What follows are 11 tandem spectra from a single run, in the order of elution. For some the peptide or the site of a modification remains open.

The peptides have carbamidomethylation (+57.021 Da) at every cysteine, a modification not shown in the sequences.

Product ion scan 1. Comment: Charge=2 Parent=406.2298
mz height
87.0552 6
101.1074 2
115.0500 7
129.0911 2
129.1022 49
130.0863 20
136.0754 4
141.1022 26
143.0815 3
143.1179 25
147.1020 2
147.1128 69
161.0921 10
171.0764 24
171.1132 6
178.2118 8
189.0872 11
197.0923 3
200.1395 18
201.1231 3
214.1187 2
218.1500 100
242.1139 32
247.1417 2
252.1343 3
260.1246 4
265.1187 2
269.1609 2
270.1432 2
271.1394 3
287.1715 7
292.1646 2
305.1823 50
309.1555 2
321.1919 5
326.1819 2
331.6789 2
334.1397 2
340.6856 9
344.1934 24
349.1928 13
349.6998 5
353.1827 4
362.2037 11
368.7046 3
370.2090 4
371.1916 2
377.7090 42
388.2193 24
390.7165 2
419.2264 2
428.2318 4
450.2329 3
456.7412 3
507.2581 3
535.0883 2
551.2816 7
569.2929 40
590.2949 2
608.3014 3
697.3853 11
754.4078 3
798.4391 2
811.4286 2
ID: no peptide assigned

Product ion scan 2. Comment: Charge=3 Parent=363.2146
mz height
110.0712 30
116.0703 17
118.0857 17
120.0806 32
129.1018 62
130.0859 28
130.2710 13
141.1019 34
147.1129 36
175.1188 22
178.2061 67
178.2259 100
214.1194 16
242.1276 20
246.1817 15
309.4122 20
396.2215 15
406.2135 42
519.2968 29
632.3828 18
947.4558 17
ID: VNK[+114.0429]LICVK
Match probability: 99%
PTMs: a diglycine remnant of ubiquitin on K3
Identified fragments:
147.1129: y1
246.1817: y2
406.2135: y3
519.2968: y4
632.3828: y5
214.1194: b2
129.1018: y1-H2O
130.0859: y1-NH3

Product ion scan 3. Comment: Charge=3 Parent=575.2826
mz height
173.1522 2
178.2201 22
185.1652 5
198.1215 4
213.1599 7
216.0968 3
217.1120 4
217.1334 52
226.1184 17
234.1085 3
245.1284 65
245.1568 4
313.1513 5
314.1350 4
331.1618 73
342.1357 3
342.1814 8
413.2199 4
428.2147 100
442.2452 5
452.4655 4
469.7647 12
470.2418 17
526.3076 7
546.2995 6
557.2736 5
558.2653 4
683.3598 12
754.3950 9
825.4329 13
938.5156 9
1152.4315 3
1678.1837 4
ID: not identified

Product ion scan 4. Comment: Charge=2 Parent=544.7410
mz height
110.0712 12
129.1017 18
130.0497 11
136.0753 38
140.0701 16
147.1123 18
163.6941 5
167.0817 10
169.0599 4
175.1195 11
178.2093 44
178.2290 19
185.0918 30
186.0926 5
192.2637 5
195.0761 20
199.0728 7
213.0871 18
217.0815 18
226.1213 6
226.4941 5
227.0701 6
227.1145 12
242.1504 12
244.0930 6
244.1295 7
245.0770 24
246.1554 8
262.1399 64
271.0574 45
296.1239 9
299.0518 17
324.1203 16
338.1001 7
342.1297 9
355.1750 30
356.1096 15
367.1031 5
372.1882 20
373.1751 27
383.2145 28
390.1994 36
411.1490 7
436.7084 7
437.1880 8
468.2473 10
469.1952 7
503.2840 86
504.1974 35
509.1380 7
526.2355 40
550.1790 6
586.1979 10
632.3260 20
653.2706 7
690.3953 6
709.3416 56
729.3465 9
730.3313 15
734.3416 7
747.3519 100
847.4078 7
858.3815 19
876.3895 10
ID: no peptide assigned

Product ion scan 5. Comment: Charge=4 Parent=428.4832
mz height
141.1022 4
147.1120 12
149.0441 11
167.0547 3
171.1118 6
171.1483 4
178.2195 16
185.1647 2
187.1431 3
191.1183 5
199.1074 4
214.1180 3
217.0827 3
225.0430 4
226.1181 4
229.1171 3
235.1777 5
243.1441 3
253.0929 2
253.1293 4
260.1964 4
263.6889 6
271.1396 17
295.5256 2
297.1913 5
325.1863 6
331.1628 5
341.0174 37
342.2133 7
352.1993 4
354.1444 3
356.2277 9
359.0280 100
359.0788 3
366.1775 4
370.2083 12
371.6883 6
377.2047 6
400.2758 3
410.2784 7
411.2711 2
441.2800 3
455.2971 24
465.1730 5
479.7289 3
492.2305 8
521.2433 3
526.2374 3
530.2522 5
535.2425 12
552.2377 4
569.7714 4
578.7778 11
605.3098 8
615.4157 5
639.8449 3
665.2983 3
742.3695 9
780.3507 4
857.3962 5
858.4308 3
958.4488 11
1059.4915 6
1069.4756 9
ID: unassigned

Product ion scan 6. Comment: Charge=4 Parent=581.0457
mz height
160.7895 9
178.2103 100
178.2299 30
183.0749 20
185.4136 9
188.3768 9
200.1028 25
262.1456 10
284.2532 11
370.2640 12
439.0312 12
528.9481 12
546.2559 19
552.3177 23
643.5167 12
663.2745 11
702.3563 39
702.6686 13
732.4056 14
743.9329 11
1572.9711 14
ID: LK[+114.0429]RMQQFEDLEGEIPQFV
Match probability: 35%
Identified fragments:
732.4056: y6
702.3563: b10²⁺

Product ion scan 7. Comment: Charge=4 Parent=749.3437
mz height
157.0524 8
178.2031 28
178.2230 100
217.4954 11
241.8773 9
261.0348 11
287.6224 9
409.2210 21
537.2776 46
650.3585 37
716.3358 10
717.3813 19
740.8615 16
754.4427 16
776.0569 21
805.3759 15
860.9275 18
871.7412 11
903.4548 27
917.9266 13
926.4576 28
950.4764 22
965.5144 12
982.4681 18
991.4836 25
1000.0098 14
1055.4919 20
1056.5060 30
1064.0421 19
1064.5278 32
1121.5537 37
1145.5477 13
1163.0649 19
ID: GETDGK[+114.0429]NPKPCSEAASSQKENQGVM[+15.9949]SK
Match probability: 30%
Competing matches: GETDGKNPK[+114.0429]PCSEAASSQKENQGVM[+15.9949]SK (25%)
Identified fragments (first sequence):
537.2776: y5
740.8615: y14²⁺
805.3759: y15²⁺

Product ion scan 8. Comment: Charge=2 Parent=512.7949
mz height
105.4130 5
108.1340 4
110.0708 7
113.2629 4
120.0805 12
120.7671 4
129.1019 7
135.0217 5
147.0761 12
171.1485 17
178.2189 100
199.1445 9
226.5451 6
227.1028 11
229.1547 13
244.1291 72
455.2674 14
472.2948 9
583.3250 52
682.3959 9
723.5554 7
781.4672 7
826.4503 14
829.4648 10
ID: not identified

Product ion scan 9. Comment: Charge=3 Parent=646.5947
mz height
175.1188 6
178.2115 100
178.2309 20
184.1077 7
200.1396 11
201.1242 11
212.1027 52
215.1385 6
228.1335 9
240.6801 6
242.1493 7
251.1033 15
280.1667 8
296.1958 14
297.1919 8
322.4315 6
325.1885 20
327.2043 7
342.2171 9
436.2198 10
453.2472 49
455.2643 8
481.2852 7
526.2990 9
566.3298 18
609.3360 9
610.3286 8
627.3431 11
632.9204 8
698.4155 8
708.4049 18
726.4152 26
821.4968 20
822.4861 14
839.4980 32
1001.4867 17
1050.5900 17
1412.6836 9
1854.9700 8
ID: no reliable match

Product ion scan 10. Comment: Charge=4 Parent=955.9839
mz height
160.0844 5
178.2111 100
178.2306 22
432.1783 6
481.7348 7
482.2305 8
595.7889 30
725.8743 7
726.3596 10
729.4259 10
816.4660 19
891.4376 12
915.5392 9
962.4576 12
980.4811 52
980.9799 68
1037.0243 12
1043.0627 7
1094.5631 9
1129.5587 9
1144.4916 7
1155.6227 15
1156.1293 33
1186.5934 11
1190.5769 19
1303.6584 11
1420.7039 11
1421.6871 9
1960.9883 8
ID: NFSGKDDIQALDIFLANLPEAKCSEEVSPMQLIK
Match probability: 60%
Identified fragments:
729.4259: y6
816.4660: y7
915.5392: y8
1420.7039: y12
1037.0243: b19²⁺
1155.6227: y10-H2O

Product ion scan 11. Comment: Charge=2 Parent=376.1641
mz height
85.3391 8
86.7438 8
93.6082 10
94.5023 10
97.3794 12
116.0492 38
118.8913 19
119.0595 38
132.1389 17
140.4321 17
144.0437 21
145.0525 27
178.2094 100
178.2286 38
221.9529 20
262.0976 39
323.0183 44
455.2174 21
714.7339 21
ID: unidentified

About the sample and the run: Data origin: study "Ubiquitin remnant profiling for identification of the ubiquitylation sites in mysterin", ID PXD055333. Sampled organism(s): Homo sapiens. Sample conditions: strain: HEK293T; material: cells; genotype: mysterin wild type overexpression; extract: K-ε-GG ubiquitin remnant peptide enrichment. Protease for the digest: trypsin. Mass spectrometer Orbitrap Fusion Lumos, fragmentation HCD.